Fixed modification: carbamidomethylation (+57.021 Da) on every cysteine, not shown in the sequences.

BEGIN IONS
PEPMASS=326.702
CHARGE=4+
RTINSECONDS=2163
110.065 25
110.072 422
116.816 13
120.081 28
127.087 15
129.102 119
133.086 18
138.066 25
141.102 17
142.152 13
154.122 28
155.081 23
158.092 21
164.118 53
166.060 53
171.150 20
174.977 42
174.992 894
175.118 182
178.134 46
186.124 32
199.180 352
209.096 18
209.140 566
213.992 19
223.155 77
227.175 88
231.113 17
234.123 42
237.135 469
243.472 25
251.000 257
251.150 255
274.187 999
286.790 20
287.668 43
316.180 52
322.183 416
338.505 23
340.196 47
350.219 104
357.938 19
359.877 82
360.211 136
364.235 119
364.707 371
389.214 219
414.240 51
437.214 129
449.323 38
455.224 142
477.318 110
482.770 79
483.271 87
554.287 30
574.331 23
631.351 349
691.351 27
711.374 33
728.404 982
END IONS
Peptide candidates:
* IIIHVPGGKDVR (confidence 0.99)
Modifications: none; Elemental formula: C59H102N18O15; Monoisotopic mass: 1302.7772 Da; Organism: Homo sapiens; Order not shown by the fragments: G8-K9
Fragment matches: 175.118 -> y1, 274.187 -> y2, 389.214 -> y3, 574.331 -> y5, 287.668 -> y5^2+, 631.351 -> y6, 316.180 -> y6^2+, 728.404 -> y7, 364.707 -> y7^2+, 243.472 -> y7^3+, 414.240 -> y8^2+, 482.770 -> y9^2+, 322.183 -> y9^3+, 359.877 -> y10^3+, 227.175 -> b2, 477.318 -> b4, 158.092 -> y1-NH3, 711.374 -> y7-NH3, 199.180 -> a2, 449.323 -> a4, 127.087 -> PG-CO internal, 155.081 -> PG internal, 186.124 -> GK internal, 209.140 -> HV-CO internal, 223.155 -> IH-CO internal, 237.135 -> HV internal, 251.150 -> IH internal, 340.196 -> PGGK internal, 350.219 -> IHV internal, 364.235 -> IIH internal, 455.224 -> PGGKD internal, 110.072 -> immonium H, 483.271 -> y9^2+ isotope

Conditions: organism=Homo sapiens. Enzyme: trypsin. The experiment used HCD for fragmentation.